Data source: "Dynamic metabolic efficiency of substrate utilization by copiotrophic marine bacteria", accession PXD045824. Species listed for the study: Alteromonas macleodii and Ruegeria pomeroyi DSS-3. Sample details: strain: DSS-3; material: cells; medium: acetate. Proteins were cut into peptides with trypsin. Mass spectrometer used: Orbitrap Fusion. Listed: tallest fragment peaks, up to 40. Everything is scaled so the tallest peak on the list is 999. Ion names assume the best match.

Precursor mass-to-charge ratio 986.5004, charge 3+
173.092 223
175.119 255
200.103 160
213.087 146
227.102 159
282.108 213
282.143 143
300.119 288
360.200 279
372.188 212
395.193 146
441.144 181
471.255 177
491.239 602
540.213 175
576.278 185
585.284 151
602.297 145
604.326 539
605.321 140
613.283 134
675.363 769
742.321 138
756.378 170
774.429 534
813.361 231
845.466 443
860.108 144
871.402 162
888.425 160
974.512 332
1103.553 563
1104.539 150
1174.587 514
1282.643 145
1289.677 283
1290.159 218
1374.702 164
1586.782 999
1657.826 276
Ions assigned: 173.092 b2, 175.119 y1, 200.103 int. AQ, 213.087 int. PD, 282.108 int. PDS-H2O, 300.119 int. PDS, 360.200 y3, 372.188 b4, 471.255 b5, 491.239 y4, 602.297 b6, 604.326 y5, 613.283 int. PDSLAE, 675.363 y6, 756.378 b8-H2O, 774.429 y7, 845.466 y8, 871.402 b9-NH3, 888.425 b9, 974.512 y9, 1103.553 y10, 1174.587 y11, 1282.643 b13-H2O, 1374.702 y13, 1586.782 y15, 1657.826 y16
Peptide matches: {"TAAQVMTANPTTIAPDSLAEEAVAIMNAR": "90%"}
Mods: none
Chemical formula: C124H209N35O44S2
Explained intensity: 78%
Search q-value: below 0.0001
Source protein: Arabinose 5-phosphate isomerase (kdsD, Q5LWM9)
Residues whose order the peaks leave open: T1-A2, A3-Q4, T7-N9, P10-I13, P15-D16, S17-L18, N27-A28